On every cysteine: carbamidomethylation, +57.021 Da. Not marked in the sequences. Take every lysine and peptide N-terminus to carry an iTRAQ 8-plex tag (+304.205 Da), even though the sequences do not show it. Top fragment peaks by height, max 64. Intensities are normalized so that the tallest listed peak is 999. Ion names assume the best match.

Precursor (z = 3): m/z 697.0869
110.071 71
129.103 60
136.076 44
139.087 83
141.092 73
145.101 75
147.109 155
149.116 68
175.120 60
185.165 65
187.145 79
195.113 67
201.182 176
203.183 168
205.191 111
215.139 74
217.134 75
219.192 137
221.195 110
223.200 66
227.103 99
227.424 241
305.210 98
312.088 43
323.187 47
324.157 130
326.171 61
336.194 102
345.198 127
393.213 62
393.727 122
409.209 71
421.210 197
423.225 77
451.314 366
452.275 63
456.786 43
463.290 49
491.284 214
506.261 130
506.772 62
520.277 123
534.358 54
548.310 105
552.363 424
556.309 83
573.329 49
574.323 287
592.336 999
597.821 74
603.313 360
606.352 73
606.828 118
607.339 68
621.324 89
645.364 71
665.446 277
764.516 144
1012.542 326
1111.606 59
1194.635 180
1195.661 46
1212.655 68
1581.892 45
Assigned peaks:
592.336: b2
552.363: y2
451.314: y1
1012.542: b6
574.323: b2-18
665.446: y3
491.284: b1
1194.635: b8-18
764.516: y4
520.277: int PPPEV
227.103: int PE
305.210: intact tag
621.324: int PPPEVT
423.225: int PPEV
215.139: int TL
1212.655: b8
195.113: int PP
393.213: int TPPP
326.171: int PEV
1111.606: b7
534.358: y2-18
463.290: a1
Peptide call: WTPPPEVTLVLTK (0.99)
Mods: only the fixed ones | Formula: C85[13C]14H161N21[15N]2O25 | Calculated mass: 2088.2444 Da | Precursor error: -2.7 ppm | Matched intensity: 50% | Residues the ladder does not order: P3-E6

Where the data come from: The sample derives from Capra hircus. Recorded for this sample: strain: Anhui white goat; material: ovary; itraq mix: prepubertal and pubertal ovaries. Proteolysis: trypsin. The data come from Q Exactive HF.